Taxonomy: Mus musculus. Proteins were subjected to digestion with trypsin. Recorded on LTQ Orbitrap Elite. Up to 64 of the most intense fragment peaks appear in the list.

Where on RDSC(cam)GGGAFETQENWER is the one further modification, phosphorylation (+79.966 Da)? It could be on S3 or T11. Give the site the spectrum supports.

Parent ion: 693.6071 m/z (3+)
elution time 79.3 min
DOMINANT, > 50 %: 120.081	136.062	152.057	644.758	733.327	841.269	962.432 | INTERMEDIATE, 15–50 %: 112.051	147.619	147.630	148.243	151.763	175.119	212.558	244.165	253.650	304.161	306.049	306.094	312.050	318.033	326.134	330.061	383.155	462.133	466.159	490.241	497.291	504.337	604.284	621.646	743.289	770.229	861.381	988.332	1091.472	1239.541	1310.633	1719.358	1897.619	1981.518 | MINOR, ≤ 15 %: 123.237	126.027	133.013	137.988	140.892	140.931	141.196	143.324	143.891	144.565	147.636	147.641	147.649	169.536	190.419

The evidence from b(8) at 841.269, y(7) at 962.432 and b(9) at 988.332 fits S3 and not T11. S3 is the modified position, so the peptide reads RDS(ph)C(cam)GGGAFETQENWER.

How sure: 99%
Marked peaks: b(8) = 841.27, y(7) = 962.43, immonium F = 120.08, y(5) = 733.33, y(6) = 861.38, y(4) = 604.28, b(9) = 988.33, b(7) = 770.23, y(1) = 175.12, b(8)-H3PO4 = 743.29, y(8) = 1091.47, y(2) = 304.16, y(3) = 490.24